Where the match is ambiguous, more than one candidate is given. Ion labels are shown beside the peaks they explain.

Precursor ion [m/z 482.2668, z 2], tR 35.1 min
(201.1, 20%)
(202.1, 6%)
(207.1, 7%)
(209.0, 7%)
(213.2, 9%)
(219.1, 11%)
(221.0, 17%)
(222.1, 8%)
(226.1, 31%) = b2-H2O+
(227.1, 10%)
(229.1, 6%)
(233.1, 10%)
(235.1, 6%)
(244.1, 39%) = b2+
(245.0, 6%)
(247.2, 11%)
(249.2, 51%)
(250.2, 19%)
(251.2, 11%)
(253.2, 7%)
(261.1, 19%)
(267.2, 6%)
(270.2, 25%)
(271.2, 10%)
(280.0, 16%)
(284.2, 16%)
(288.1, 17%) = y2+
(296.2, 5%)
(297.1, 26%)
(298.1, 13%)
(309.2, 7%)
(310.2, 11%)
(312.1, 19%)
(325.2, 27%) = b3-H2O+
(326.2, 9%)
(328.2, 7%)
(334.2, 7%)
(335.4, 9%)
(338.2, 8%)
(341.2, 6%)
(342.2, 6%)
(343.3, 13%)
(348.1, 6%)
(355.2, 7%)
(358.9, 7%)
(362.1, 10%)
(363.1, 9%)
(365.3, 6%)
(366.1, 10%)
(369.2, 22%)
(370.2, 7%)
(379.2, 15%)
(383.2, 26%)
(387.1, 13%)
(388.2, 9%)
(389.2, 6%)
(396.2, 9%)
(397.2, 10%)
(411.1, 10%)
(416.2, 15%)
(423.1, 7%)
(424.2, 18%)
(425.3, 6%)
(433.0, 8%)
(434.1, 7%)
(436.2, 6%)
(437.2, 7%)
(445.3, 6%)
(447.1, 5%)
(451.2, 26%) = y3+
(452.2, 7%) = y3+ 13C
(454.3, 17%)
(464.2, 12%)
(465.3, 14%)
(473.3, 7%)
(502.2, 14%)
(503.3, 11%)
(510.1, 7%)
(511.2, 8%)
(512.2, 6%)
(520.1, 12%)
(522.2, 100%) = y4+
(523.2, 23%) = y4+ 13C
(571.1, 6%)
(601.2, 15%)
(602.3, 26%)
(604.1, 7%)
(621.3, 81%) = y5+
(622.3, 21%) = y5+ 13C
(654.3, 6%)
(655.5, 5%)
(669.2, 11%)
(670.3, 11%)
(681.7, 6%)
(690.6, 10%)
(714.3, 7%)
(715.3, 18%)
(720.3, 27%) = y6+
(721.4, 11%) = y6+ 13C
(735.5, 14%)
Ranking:
1. ENVVAYLR - 0.98
Mods: none | Precursor mass error: +0.5 ppm | Cleavages seen: 5 of 7 | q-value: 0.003 | Protein's organism: Bacillus subtilis | Order taken from the database: E1-N2, L7-R8

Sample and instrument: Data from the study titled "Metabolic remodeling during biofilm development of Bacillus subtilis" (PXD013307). Taxonomy: Bacillus subtilis subsp. subtilis NCIB 3610 = ATCC 6051 = DSM 10. Protease for the digest: trypsin. The method of fragmentation was HCD. Fragments were measured at unit resolution, so match them within 0.5 m/z.